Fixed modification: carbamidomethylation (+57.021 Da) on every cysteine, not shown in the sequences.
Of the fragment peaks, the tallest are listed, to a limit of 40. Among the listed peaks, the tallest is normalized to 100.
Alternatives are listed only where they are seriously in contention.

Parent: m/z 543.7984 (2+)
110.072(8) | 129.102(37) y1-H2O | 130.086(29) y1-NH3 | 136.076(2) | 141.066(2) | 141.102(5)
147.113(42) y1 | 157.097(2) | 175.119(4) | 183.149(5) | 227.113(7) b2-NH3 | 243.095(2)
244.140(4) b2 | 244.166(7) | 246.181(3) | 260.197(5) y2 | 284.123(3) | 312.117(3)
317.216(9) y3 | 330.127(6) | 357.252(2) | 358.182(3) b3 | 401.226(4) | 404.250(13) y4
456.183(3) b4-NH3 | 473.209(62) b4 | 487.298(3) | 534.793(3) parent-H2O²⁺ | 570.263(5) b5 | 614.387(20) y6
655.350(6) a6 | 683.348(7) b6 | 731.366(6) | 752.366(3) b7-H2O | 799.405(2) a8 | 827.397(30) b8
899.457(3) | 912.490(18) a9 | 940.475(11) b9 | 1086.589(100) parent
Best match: SRNDPISGLK (confident, 99%)
Monoisotopic mass: 1085.5829 Da
Mass error: -0.6 ppm
Cleavages seen: 8 of 9
Order taken from the database: S1-R2

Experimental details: The origin of the sample is Saccharomycopsis capsularis. Sample details: strain: CBS5638; material: cells; treatment: sporulation; time: 24 days; medium: YM agar. The proteins underwent trypsin digestion. The measurements were made on Q Exactive. These are deconvoluted peaks, so an ion of higher charge, the precursor included, can appear at its 1+ m/z.